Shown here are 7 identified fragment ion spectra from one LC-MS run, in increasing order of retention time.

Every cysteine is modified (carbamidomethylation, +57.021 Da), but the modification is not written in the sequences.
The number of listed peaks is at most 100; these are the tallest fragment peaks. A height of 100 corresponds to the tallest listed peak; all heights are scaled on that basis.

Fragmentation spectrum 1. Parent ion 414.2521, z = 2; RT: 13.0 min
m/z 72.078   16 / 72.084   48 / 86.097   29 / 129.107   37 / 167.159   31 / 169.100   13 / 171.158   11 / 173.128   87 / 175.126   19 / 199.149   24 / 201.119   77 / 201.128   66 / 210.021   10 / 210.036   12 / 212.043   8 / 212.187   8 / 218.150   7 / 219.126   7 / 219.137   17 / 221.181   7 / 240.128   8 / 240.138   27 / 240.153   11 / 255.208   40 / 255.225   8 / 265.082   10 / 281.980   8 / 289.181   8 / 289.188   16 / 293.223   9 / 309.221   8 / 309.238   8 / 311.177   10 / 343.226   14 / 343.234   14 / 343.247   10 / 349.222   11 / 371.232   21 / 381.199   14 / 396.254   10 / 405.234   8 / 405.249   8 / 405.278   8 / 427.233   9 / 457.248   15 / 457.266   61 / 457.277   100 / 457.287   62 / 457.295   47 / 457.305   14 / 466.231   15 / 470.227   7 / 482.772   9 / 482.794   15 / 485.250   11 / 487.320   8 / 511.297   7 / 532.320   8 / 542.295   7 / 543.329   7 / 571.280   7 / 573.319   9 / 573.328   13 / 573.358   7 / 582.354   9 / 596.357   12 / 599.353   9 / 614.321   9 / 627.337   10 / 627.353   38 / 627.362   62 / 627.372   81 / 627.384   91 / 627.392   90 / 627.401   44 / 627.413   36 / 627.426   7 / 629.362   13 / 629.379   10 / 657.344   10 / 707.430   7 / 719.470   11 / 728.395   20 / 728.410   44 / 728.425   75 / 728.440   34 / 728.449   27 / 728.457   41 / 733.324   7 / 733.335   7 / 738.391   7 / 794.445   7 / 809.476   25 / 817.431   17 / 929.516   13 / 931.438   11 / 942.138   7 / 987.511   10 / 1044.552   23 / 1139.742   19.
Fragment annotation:
mz,ion
218.150,y2
289.188,y3
457.277,y5
627.384,y7
728.425,y8
371.232,b4
240.138,b3-H2O
173.128,a2
343.234,a4
405.249,parent-H2O²⁺
86.097,immonium L/I
Candidate: VTGIPAAAK (confident)

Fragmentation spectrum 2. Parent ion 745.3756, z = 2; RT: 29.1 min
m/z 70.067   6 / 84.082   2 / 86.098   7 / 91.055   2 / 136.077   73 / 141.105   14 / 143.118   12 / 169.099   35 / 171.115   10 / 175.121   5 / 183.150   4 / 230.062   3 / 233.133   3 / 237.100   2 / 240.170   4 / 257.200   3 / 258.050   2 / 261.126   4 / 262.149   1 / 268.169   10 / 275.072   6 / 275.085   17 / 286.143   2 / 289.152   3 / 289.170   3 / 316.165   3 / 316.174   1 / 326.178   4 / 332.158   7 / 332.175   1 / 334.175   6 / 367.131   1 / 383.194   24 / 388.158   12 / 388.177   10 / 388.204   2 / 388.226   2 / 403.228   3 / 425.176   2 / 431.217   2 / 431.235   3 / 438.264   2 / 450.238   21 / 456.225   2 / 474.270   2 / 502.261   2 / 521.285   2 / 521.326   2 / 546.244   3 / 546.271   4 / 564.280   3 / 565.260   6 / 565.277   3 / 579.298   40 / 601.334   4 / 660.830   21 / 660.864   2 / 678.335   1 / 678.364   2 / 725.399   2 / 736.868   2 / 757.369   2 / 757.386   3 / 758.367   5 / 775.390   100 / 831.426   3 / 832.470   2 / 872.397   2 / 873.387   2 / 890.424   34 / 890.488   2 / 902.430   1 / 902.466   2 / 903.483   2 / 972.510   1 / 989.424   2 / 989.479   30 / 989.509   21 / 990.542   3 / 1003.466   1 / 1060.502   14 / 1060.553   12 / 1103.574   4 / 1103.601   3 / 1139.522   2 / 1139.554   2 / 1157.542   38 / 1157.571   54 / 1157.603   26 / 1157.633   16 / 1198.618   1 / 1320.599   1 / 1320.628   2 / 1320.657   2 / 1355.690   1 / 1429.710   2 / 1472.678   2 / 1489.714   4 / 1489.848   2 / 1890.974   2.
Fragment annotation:
mz,ion
564.280,y6
831.426,y9
902.466,y10
989.509,y11
275.085,b2
388.158,b3
546.271,y6-H2O
757.386,y8-NH3
258.050,b2-NH3
736.868,parent-NH3²⁺
70.067,immonium P
86.098,immonium L/I
Candidate: CNLISAGPIGSMAAK (fairly confident)
Probable second peptide in the scan: GIYPAVDPLDSTSR (2+), giving y2 262.149, b3 334.175, b5 502.261, b6 601.334, y6 678.335, y7 775.390, y9 989.479, y11 1157.571, y12 1320.628

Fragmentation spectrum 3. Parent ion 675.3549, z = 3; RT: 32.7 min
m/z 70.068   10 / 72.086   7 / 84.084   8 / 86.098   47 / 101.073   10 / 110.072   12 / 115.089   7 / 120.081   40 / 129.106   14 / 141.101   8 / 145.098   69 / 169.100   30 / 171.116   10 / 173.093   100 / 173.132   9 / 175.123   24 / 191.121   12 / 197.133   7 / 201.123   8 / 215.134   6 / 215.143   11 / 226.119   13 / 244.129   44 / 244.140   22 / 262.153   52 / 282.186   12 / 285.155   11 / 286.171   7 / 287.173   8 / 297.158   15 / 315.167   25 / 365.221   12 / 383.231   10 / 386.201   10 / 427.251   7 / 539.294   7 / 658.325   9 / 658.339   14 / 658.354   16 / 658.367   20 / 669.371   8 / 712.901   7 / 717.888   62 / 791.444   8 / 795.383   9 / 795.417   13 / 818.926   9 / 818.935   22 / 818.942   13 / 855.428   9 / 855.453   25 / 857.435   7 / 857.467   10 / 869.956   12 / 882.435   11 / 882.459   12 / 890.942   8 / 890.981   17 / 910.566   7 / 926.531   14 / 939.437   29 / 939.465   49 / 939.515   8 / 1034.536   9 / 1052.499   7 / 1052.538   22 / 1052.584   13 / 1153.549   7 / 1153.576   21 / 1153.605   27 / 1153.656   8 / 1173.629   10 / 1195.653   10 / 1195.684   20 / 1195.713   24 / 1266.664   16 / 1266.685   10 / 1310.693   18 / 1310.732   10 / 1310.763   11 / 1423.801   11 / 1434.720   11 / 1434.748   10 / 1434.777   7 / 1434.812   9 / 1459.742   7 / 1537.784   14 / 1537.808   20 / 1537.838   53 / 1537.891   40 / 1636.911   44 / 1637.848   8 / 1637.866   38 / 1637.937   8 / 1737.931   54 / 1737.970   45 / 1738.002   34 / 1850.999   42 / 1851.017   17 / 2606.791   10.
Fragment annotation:
mz,ion
262.153,y2
658.354,y6
795.417,y7
882.435,y8
939.465,y9
1052.538,y10
1153.605,y11
1266.685,y12
669.371,y13²⁺
1434.777,y14
717.888,y14²⁺
855.453,y17²⁺
890.981,y18²⁺
173.093,b2
244.129,b3
315.167,b4
386.201,b5
244.140,y2-H2O
1034.536,y10-H2O
882.459,y18-NH3²⁺
226.119,b3-H2O
297.158,b4-H2O
145.098,a2
287.173,a4
285.155,internal AAAA
383.231,internal PALT
70.068,immonium P
86.098,immonium L/I
110.072,immonium H
120.081,immonium F
Candidate: TAAAAGFPALTIGSHPLADSR (confident)

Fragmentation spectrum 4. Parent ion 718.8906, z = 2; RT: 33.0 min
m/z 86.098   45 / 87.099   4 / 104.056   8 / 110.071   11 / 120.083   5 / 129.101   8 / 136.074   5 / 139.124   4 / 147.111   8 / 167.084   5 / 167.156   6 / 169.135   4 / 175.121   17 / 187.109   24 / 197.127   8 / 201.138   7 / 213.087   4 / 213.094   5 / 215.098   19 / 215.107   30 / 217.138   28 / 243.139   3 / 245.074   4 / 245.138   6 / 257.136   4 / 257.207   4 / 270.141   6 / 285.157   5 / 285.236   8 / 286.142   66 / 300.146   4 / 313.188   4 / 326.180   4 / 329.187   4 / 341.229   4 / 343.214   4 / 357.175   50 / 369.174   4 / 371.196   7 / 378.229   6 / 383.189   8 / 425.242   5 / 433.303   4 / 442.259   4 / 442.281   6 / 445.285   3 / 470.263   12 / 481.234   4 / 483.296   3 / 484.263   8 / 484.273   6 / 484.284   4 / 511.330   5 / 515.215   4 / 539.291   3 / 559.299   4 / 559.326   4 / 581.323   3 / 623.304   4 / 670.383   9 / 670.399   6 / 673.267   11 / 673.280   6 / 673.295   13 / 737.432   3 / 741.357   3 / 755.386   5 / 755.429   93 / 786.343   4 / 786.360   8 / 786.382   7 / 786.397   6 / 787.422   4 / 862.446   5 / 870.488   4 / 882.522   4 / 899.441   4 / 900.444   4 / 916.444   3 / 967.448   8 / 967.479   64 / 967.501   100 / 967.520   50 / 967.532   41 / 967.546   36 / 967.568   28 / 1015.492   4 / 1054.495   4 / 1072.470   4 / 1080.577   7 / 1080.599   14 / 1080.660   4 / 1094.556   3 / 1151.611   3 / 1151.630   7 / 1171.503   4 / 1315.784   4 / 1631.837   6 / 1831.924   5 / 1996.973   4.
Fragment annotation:
mz,ion
175.121,y1
559.326,y5
755.429,y7
378.229,y7²⁺
967.520,y9
484.263,y9²⁺
1080.599,y10
1151.630,y11
286.142,b3
357.175,b4
470.263,b5
484.284,y4-H2O
737.432,y7-H2O
187.109,a2
369.174,internal DPVG
383.189,internal PVGE
86.098,immonium L/I
Candidate: DVAALPDPVGEVVR (fairly confident)

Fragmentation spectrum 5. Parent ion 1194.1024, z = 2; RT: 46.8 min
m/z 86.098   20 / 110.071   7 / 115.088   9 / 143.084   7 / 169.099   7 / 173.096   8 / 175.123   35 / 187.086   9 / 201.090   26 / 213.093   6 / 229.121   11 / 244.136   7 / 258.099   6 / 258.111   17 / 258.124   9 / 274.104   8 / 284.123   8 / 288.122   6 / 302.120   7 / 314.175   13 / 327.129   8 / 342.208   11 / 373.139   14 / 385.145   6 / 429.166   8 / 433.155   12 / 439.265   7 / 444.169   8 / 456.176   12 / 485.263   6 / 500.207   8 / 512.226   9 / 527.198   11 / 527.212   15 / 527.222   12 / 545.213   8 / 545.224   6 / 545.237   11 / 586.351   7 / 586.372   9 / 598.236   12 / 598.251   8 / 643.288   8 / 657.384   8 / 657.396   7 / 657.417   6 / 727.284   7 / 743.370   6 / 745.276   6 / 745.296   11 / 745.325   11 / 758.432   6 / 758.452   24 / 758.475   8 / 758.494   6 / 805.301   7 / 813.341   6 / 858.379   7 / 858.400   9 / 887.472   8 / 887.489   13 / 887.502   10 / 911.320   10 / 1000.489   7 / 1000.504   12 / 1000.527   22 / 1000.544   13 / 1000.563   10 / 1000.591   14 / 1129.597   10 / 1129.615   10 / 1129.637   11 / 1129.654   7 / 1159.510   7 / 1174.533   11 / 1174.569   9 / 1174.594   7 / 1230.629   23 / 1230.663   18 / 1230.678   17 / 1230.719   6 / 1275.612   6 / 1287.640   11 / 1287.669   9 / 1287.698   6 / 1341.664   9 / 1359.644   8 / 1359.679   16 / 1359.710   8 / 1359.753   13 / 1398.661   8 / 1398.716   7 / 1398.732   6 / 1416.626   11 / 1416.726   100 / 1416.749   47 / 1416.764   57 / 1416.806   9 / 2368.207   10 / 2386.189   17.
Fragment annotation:
mz,ion
586.372,y5
657.396,y6
758.452,y7
887.489,y8
1000.591,y9
1129.615,y10
1230.663,y11
1359.710,y12
1416.726,y13
274.104,b3
545.224,b6
745.296,b8
858.379,b9
1398.716,y13-H2O
456.176,b5-H2O
527.212,b6-H2O
598.251,b7-H2O
727.284,b8-H2O
86.098,immonium L/I
Candidate: TDGEAAAELLGETELETAAQLVR (confident)

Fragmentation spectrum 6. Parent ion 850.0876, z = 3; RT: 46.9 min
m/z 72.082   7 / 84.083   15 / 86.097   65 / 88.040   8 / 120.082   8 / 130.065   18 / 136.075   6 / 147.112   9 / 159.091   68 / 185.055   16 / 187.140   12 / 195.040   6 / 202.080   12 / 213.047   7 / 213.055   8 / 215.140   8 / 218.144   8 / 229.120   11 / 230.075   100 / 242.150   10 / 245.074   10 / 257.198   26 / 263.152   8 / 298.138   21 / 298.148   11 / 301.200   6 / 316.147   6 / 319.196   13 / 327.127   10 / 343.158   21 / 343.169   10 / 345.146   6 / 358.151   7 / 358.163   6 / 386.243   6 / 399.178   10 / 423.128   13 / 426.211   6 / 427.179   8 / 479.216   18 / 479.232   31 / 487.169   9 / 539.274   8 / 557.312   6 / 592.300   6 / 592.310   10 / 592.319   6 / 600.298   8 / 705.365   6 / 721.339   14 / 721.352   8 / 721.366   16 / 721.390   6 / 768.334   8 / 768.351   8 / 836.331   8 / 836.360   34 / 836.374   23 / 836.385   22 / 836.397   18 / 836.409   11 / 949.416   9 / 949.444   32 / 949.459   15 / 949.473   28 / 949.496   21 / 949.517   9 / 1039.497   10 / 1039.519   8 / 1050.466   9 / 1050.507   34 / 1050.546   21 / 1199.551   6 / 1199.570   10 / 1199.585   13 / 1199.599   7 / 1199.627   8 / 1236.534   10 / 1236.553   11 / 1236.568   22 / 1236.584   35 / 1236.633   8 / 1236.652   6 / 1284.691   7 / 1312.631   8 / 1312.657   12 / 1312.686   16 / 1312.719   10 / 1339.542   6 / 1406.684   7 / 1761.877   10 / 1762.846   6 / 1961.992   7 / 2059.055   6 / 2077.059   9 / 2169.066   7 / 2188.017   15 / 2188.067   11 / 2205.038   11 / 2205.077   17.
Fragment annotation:
mz,ion
147.112,y1
319.196,y3
479.232,y4
592.310,y5
721.352,y6
836.385,y7
949.459,y8
1050.507,y9
1236.584,y10
1406.684,y12
1039.519,y18²⁺
230.075,b2
343.158,b3
1199.585,b11
600.298,b11²⁺
1312.686,b12
2188.067,y19-H2O
213.047,b2-NH3
768.351,b7-H2O
88.040,a1
202.080,a2
298.138,internal DTV-H2O
316.147,internal DTV
72.082,immonium V
86.097,immonium L/I
159.091,immonium W
Candidate: DNIQDTVLKDGIWTLDEICTAK (confident)

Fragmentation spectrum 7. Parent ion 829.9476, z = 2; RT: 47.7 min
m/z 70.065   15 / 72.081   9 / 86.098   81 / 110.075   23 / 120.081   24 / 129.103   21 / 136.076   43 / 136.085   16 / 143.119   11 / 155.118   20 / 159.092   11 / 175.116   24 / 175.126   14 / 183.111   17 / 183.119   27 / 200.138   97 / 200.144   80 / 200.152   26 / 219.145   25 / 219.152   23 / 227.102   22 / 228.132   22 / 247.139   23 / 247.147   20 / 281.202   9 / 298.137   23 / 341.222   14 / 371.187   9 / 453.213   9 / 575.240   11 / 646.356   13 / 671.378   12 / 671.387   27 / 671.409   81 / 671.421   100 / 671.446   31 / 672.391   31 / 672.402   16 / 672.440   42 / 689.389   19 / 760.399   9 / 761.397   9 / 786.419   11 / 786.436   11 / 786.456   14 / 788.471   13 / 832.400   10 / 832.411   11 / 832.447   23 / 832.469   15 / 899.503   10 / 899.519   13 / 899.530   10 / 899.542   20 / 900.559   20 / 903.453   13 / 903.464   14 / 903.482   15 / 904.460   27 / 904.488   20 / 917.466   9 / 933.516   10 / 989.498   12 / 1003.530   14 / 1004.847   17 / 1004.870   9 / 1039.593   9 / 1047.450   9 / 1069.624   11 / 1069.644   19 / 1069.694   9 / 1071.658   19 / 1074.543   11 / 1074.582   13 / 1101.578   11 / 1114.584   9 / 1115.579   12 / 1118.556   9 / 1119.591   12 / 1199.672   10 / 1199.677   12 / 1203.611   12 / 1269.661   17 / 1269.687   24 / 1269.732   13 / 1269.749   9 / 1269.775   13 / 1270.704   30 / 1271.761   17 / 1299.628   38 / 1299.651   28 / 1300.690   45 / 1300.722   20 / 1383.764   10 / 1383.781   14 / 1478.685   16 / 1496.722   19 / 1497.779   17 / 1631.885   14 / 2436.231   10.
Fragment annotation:
mz,ion
175.116,y1
646.356,y6
832.447,y7
903.464,y8
1299.651,y12
247.147,b2
1114.584,b10
219.152,a2
70.065,immonium P
72.081,immonium V
86.098,immonium L/I
120.081,immonium F
159.092,immonium W
1115.579,b10 iso1
Candidate: FVLPEAVAWTLAADR (fairly confident)

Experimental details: Species of origin: Streptomyces globisporus. Streptomyces isolates from the rhizosphere of wild medicinal plants are screened for novel bioactive compounds, with shotgun proteomics used to support discovery and characterization. Isolates were grown in ISP-4 broth for three days and their intracellular proteins were profiled. Mycelium sonicated in ammonium bicarbonate, TCA/acetone precipitation, DTT reduction, iodoacetamide alkylation, trypsin/LysC digestion; microflow C18 LC (90 min gradient) on a TripleTOF 5600, positive ESI, data-dependent acquisition. Conditions of this sample: material: mycelium; setting: rhizosphere isolate of wild medicinal plants; medium: ISP-4 broth; time: 3 days growth; extract: intracellular proteins, tryptic digest. The proteins had been digested by trypsin. Instrument | TripleTOF 5600.